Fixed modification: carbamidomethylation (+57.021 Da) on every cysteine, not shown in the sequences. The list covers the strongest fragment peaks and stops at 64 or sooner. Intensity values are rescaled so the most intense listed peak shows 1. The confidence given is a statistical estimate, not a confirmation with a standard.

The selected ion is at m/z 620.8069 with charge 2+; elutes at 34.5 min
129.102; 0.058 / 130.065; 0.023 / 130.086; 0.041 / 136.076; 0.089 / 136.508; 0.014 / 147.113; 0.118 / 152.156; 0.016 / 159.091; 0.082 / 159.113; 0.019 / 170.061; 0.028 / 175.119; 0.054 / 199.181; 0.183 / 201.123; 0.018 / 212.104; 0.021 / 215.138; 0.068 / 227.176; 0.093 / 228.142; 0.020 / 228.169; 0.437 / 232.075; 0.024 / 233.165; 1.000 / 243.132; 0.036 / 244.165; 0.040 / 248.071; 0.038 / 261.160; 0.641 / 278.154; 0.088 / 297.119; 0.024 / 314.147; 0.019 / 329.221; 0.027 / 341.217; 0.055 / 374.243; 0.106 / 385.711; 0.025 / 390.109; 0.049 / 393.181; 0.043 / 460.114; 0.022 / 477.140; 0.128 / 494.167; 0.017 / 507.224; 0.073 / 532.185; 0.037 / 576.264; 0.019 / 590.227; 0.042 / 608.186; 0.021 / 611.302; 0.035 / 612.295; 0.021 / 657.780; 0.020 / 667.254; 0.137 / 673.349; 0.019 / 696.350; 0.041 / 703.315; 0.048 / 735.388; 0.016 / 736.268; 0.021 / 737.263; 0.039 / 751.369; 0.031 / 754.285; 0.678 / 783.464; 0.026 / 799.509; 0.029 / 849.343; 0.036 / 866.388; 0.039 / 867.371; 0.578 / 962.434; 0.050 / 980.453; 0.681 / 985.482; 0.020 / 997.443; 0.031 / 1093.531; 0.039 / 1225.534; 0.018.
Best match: FIIISCNDMK
Confidence: 0.99
PTMs: only the fixed ones; Elemental formula: C54H89N13O16S2; Error: +0.1 ppm; Cleavages seen: 9 of 9; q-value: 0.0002; Protein: Inactive ribonuclease-like protein 10 (RNASE10, Q70IB3); Protein positions: 200-209; Order not shown by the fragments: none
Peaks accounted for:
  129.102 y1-H2O
  130.086 y1-NH3
  147.113 y1
  199.181 internal II-CO
  201.123 internal IS
  227.176 internal II
  233.165 a2
  248.071 internal SC
  261.160 b2
  278.154 y2
  374.243 b3
  390.109 internal CND
  393.181 y3
  477.140 internal SCND
  507.224 y4
  612.295 precursor-NH3 2+
  667.254 y5
  737.263 y6-NH3
  754.285 y6
  867.371 y7
  980.453 y8
  1093.531 y9

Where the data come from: Sampled organism(s): Equus caballus. Conditions of this sample: material: spermatozoa (semen pellet). Proteolysis was carried out with trypsin. The measurements used Q Exactive HF as the mass spectrometer and HCD for fragmentation.